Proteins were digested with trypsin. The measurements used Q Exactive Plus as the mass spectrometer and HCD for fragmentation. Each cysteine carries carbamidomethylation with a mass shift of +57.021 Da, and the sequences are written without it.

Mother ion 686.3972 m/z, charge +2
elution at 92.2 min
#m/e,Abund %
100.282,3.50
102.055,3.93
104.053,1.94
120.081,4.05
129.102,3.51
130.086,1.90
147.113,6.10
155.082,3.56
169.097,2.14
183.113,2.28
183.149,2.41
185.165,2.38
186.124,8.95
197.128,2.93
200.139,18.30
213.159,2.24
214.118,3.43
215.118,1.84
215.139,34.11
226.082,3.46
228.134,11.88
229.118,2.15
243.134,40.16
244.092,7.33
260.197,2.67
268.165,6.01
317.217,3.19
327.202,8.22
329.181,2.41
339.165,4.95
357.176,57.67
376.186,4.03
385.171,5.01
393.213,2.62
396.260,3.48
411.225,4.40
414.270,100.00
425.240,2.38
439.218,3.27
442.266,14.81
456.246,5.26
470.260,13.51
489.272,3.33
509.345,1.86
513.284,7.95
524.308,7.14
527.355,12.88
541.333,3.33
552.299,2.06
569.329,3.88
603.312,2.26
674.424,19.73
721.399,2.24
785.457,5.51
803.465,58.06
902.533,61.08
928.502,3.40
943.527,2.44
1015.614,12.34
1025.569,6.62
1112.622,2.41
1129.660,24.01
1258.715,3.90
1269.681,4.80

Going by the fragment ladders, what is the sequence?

A precursor at m/z 686.3972 with charge 2+ means a neutral mass of 1370.780 Da.

y ladder, starting at 19.018 for water plus a proton, read from the C-terminus:
y1 147.113: +128.095 = K
y2 260.197: +113.084 = L/I
y3 317.217: +57.020 = G
y4 414.270: +97.053 = P
y5 527.355: +113.085 = L/I
y6 674.424: +147.069 = F
y7 803.465: +129.041 = E
y8 902.533: +99.068 = V
y9 1015.614: +113.081 = L/I
y10 1129.660: +114.046 = N
Interval from the last y ion to the full peptide (MH+): 242.13 = a gap, perhaps E + L/I, or K + N

b ions read from the N-terminal end; the starting point is a proton (1.007):
b2 243.134: +242.127 = a gap, perhaps E + L/I, or K + N
b3 357.176: +114.042 = N
b4 470.260: +113.084 = L/I
b5 569.329: +99.069 = V

That gives [242.127 Da]NLVEFLPGLK; these steps do not settle the rest. Leu and Ile weigh the same, so both are written L.

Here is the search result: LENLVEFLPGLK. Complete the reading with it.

LE weighs 242.127, for the gap of 242.127.
Peptide mass: 1370.781 Da (calculated).

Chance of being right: 0.99
Fragment matches: 147.113 -> y1 | 260.197 -> y2 | 317.217 -> y3 | 414.270 -> y4 | 527.355 -> y5 | 674.424 -> y6 | 803.465 -> y7 | 902.533 -> y8 | 1015.614 -> y9 | 1129.660 -> y10 | 243.134 -> b2 | 357.176 -> b3 | 470.260 -> b4 | 569.329 -> b5 | 129.102 -> y1-18 | 130.086 -> y1-17 | 396.260 -> y4-18 | 785.457 -> y7-18 | 339.165 -> b3-18 | 552.299 -> b5-17 | 215.139 -> a2 | 329.181 -> a3 | 442.266 -> a4 | 541.333 -> a5 | 155.082 -> PG internal | 185.165 -> LV-28 internal | 200.139 -> NL-28 internal | 213.159 -> LV internal | 226.082 -> EN-18 internal | 228.134 -> NL internal | 229.118 -> VE internal | 244.092 -> EN internal | 268.165 -> LPG internal | 327.202 -> NLV internal | 376.186 -> VEF internal | 456.246 -> ENLV internal | 489.272 -> LVEF internal | 102.055 -> imm E | 120.081 -> imm F